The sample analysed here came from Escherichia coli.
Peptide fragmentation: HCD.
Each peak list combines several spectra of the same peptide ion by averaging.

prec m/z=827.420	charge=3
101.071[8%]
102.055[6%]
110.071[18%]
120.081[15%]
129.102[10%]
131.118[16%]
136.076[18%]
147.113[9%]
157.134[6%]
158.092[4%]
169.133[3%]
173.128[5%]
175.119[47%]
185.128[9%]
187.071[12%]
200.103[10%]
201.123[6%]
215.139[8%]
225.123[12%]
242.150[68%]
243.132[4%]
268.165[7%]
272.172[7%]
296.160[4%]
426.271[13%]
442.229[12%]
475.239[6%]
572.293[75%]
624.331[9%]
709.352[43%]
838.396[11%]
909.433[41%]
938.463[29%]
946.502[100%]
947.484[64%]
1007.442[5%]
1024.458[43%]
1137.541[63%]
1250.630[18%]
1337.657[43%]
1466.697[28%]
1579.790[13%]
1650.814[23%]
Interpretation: M[+15.9949]RERIQALESILDAEHPNWR
Probability: 99%
Formula: C106H170N34O33S
Calculated mass: 2479.2390 Da
Bonds covered: 13 of 19
Protein: Phage shock protein B (pspB, P0AFM9)
Residues whose order the peaks leave open: M1-Q6, N18-W19
Peak assignments: 101.071 is imm Q, 102.055 is imm E, 110.071 is imm H, 157.134 is int AL-CO, 158.092 is y1-NH3, 173.128 is int SI-CO, 175.119 is y1, 185.128 is int AL, 187.071 is int DA, 200.103 is int QA, 201.123 is int SI, 215.139 is int LE-CO, 225.123 is int LE-H2O, 242.150 is int IQ, 243.132 is int LE, 426.271 is int IQAL, 442.229 is b7-H2O²⁺, 475.239 is y3, 572.293 is y4, 709.352 is y5, 838.396 is y6, 909.433 is y7, 1007.442 is y8-NH3, 1024.458 is y8, 1137.541 is y9, 1250.630 is y10, 1337.657 is y11, 1466.697 is y12, 1579.790 is y13, 1650.814 is y14